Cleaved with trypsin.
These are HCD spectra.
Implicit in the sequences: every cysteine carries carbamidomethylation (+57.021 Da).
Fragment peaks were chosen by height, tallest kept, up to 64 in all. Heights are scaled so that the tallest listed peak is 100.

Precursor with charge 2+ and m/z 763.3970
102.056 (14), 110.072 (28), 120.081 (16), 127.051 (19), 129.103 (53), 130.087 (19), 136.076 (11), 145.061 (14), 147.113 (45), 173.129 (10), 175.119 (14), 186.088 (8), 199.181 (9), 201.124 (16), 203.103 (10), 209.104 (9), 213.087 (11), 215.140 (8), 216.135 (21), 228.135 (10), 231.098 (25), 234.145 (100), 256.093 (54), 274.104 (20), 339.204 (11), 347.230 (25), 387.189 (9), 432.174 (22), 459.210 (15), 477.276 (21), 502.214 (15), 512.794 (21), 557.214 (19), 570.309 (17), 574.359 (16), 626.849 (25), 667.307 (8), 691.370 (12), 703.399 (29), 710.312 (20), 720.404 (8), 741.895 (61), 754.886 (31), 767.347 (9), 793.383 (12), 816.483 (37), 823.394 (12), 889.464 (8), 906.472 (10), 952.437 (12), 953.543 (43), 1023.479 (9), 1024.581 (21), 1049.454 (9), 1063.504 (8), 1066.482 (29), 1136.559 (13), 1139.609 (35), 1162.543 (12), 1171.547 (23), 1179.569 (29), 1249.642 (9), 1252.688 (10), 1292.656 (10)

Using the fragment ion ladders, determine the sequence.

Precursor record: m/z 763.3970 | charge 2+ | neutral mass 1524.779 Da.

y series read C-terminus first; origin at water plus a proton (19.018):
y1 147.113: +128.095 = K
y2 234.145: +87.032 = S
y3 347.230: +113.085 = L/I
y5 574.359: +227.129 = perhaps A + R, or L/I + N, or Q + V (order unknown)
y6 703.399: +129.040 = E
y7 816.483: +113.084 = L/I
y8 953.543: +137.060 = H
y9 1024.581: +71.038 = A
y10 1139.609: +115.028 = D
y11 1252.688: +113.079 = L/I
Gap between the last y ion and the whole peptide (MH+): 273.10 = perhaps C(+57.02) + L/I, or S + W (order unknown)

b series (read from the N-terminus; start 1.007, a proton):
b 145.061: +144.054 = perhaps G + S (order unknown)
b 274.104: +129.043 = E
b 387.189: +113.085 = L/I
b 502.214: +115.025 = D
b 710.312: +208.098 = perhaps A + H (order unknown)
b 823.394: +113.082 = L/I
b 952.437: +129.043 = E
b 1066.482: +114.045 = N
b 1179.569: +113.087 = L/I
b 1292.656: +113.087 = L/I
Difference between MH+ less water and the last b ion: 215.12 = perhaps K + S (order unknown)

These steps get as far as [144.054]ELDAHLENLLSK, leaving the gaps open. Any L could be I.

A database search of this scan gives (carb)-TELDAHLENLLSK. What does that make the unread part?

The gap of 144.054 is (carb)-T, calculated 144.053.
Its calculated mass is 1524.778 Da, and the precursor gives 1524.779.

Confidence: 99%
Annotated peaks: 147.113 [y1], 234.145 [y2], 347.230 [y3], 574.359 [y5], 703.399 [y6], 816.483 [y7], 953.543 [y8], 477.276 [y8^2], 1024.581 [y9], 512.794 [y9^2], 1139.609 [y10], 570.309 [y10^2], 1252.688 [y11], 626.849 [y11^2], 691.370 [y12^2], 145.061 [b1], 274.104 [b2], 387.189 [b3], 502.214 [b4], 710.312 [b6], 823.394 [b7], 952.437 [b8], 1066.482 [b9], 1179.569 [b10], 1292.656 [b11], 129.103 [y1-H2O], 130.087 [y1-NH3], 216.135 [y2-H2O], 256.093 [b2-H2O], 1049.454 [b9-NH3], 1162.543 [b10-NH3], 754.886 [precursor-NH3^2], 173.129 [int(LS-CO)], 201.124 [int(LS)], 209.104 [int(AH)], 228.135 [int(NL)], 102.056 [imm E], 110.072 [imm H]